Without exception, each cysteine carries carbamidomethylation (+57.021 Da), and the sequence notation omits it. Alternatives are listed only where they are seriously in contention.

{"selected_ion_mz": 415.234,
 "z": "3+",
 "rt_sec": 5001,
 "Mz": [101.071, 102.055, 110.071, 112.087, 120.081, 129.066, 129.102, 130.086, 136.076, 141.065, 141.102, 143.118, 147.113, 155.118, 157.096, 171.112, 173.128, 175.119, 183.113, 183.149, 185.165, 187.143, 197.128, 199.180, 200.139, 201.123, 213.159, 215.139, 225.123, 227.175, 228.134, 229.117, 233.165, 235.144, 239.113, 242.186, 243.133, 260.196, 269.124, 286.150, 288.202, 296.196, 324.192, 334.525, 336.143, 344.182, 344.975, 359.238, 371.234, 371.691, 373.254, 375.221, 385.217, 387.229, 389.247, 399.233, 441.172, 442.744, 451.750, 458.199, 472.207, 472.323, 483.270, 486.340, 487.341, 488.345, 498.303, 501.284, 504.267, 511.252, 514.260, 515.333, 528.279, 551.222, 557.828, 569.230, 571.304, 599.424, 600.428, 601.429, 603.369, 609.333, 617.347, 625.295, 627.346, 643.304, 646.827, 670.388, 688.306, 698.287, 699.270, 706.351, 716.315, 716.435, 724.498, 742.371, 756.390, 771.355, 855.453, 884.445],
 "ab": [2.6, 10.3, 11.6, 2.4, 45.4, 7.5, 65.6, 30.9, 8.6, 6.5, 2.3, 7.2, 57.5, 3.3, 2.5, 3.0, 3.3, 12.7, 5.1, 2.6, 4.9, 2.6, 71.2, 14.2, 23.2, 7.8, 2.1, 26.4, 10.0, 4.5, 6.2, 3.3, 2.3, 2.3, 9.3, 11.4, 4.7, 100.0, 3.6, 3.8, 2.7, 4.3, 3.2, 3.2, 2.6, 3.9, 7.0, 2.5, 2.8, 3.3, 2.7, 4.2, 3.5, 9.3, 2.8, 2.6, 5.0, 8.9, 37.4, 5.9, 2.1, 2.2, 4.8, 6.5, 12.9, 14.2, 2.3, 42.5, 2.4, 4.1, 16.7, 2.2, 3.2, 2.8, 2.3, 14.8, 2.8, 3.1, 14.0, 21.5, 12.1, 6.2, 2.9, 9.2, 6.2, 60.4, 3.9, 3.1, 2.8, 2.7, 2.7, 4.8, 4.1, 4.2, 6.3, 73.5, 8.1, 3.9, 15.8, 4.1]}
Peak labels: y1 at 147.113; y2 at 260.196; y3 at 375.221; y4 at 504.267; y5 at 617.347; y6 2+ at 387.229; y7 2+ at 451.750; y8 2+ at 501.284; y8 3+ at 334.525; y9 2+ at 557.828; b2 at 243.133; b5 at 627.346; y1-H2O at 129.102; y1-NH3 at 130.086; y2-H2O at 242.186; y7-H2O 2+ at 442.744; b2-H2O at 225.123; b3-H2O at 324.192; b5-H2O at 609.333; a1 at 102.055; a2 at 215.139; int. VER at 385.217; int. ERL at 399.233; int. LVER at 498.303; int. RLED at 514.260; int. ERLE at 528.279; imm R-NH3 at 112.087
Peptide: ELVERLEDLK (very strong, 99%)
Modifications: none
Elemental formula: C54H94N14O19
Theoretical neutral mass: 1242.6820 Da
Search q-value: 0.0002
Protein's organism: Mus musculus
Measured neutral mass: 1242.680 Da

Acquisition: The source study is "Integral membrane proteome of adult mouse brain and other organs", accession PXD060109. Sample origin: Mus musculus. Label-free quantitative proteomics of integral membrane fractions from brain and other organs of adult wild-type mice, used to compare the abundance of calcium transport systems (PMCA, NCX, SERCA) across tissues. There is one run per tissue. Cleaved with trypsin.